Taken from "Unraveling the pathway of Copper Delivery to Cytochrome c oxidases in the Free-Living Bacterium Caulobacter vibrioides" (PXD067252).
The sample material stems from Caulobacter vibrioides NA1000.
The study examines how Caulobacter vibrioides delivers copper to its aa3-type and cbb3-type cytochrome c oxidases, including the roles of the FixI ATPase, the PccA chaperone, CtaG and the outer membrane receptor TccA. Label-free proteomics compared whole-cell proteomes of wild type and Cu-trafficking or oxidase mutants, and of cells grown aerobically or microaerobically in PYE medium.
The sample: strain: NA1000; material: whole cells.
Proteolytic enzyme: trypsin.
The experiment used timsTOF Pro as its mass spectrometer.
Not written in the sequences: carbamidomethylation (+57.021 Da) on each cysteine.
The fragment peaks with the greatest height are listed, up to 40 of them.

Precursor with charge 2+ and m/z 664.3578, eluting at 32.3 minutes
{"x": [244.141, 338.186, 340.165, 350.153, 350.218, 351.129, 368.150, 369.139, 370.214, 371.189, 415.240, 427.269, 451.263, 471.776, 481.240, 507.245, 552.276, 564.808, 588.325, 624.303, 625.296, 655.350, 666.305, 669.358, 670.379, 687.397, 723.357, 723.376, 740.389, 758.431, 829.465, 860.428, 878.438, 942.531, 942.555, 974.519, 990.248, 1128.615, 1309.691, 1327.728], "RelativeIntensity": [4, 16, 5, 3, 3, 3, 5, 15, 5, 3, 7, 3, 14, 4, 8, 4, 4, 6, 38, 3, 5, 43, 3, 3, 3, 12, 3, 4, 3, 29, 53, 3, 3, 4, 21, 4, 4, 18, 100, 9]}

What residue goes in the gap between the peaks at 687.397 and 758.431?
Spacing 71.034 -> alanine (A), residue mass 71.037.

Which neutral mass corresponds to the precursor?
Take the m/z, subtract 1.00728, multiply what remains by 2, and you get 1326.701 Da.

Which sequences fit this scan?
QAGELAAVHIYR 99%

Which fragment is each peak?
y2 (338.186); VHI internal (350.218); b4-H2O (368.150); b4-NH3 (369.139); AGEL internal (371.189); y7(2+) (415.240); y3 (451.263); y8(2+) (471.776); b5-H2O (481.240); b6-H2O (552.276); y10(2+) (564.808); y4 (588.325); b7-NH3 (624.303); p-H2O(2+) (655.350); y5-NH3 (670.379); y5 (687.397); b8-NH3 (723.376); b8 (740.389); y6 (758.431); y7 (829.465); b9-NH3 (860.428); y8 (942.555); y10 (1128.615)

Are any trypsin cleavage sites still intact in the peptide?
It has none.